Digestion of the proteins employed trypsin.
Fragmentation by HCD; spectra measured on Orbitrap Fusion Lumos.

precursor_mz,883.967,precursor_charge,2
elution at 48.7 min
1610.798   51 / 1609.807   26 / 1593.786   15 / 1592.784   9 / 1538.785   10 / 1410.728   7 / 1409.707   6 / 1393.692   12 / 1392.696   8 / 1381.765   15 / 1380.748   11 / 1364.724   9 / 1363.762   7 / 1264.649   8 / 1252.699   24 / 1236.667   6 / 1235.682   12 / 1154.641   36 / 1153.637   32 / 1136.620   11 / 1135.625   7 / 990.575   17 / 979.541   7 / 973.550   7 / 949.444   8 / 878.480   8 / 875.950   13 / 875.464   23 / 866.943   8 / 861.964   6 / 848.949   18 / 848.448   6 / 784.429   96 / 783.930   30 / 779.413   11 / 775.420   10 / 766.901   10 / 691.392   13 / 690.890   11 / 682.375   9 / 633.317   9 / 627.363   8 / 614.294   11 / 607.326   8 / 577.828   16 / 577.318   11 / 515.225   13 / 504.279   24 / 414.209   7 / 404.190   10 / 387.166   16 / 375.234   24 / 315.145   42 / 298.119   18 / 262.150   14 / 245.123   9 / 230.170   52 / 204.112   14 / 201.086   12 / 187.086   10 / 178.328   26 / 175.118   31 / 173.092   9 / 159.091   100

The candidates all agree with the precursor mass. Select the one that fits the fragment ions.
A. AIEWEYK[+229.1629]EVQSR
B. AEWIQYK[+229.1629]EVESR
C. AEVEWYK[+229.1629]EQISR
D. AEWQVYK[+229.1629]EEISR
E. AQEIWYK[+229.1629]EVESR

(D)
Matches among the b and y ions: 4 for A, 9 for B, 9 for C, 19 for D and 5 for E.

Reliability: 99%
Marked peaks:
* 175.118 = y1
* 262.150 = y2
* 375.234 = y3
* 504.279 = y4
* 633.317 = y5
* 990.575 = y6
* 1153.637 = y7
* 577.318 = y7²⁺
* 1252.699 = y8
* 1380.748 = y9
* 690.890 = y9²⁺
* 783.930 = y10²⁺
* 848.448 = y11²⁺
* 201.086 = b2
* 387.166 = b3
* 515.225 = b4
* 614.294 = b5
* 1392.696 = b9
* 1592.784 = b11
* 245.123 = y2-NH3
* 973.550 = y6-NH3
* 1135.625 = y7-H2O
* 1136.620 = y7-NH3
* 1235.682 = y8-NH3
* 1363.762 = y9-NH3
* 682.375 = y9-NH3²⁺
* 775.420 = y10-NH3²⁺
* 173.092 = a2
* 875.464 = precursor-NH3²⁺
* 315.145 = internal-WQ
* 414.209 = internal-WQV
* 779.413 = internal-YK[+229.1629]EE
* 159.091 = imm W
* 230.170 = intact tag
* 691.392 = y9²⁺ 13C
* 1154.641 = y7 13C
* 1393.692 = b9 13C
* 1593.786 = b11 13C